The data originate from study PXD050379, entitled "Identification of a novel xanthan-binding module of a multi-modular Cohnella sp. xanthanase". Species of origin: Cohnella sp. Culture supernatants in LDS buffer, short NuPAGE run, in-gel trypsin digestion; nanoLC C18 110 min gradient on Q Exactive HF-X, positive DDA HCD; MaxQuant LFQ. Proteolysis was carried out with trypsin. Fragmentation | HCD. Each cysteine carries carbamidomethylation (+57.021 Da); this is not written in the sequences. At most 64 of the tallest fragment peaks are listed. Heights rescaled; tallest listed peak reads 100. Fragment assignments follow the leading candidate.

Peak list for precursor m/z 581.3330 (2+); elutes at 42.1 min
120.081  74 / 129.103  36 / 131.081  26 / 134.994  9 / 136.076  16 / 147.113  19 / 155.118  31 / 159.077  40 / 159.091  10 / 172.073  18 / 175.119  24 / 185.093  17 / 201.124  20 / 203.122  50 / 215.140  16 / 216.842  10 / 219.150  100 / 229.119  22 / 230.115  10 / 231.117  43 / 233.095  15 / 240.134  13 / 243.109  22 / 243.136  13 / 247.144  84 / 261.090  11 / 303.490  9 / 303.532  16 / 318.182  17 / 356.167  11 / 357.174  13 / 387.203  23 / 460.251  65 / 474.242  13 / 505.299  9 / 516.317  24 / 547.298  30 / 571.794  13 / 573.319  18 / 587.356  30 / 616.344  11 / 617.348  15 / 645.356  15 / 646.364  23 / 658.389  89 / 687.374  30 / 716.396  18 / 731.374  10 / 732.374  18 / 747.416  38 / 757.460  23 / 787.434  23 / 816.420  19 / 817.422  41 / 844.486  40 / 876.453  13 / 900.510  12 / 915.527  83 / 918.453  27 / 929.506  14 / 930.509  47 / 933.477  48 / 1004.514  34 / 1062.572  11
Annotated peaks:
ion	m/z
y1	147.11
y6	516.32
y7	587.36
y8	658.39
y9	757.46
y10	844.49
y11	915.53
b2	247.14
b3	318.18
b7	646.36
b10	817.42
y1-18	129.10
b4-18	387.20
a2	219.15
int GGG	172.07
int AGGG	243.11
immonium F	120.08
Sequence: VFASVAAGGGVVK [fairly confident]
Bond coverage: 8 of 12
Neutral mass: 1160.651 Da
Stretches of unproven order: V1-F2